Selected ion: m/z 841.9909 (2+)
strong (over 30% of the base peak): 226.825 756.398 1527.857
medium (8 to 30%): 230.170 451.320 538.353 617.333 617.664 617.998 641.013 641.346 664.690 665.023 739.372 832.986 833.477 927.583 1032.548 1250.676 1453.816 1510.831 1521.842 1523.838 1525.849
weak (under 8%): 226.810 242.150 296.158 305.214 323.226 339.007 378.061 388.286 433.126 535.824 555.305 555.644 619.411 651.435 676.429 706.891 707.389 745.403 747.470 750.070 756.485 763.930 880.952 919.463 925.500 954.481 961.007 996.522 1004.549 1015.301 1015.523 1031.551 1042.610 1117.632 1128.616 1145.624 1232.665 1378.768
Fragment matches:
- y1 +K[TMTpro], 451.320
- y2 +S, 538.353
- y3 +I, 651.435
- y5 +YL, 927.583
- y6 +D, 1042.610
- b7, 756.398
- b8 +Y, 919.463
- b9 +L, 1032.548
- b10 +I, 1145.624
- b11 +S, 1232.665
- b7-NH3, 739.372
- b9-NH3, 1015.523
- a9, 1004.549
- a10, 1117.632
- p-H2O++, 832.986
- p-NH3++, 833.477
- whole tag, 305.214
Top hit: RAQSVVDYLISK[TMTpro] (firm)
Chemical formula: C69[13C]7H128N18[15N]2O22 | Error: -0.9 ppm | Intensity explained: 36% | Measured neutral mass: 1681.967 Da | Order not fixed by the main ion series: R1-V6

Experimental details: The digest was prepared with trypsin. Acquisition instrument: Orbitrap Fusion Lumos.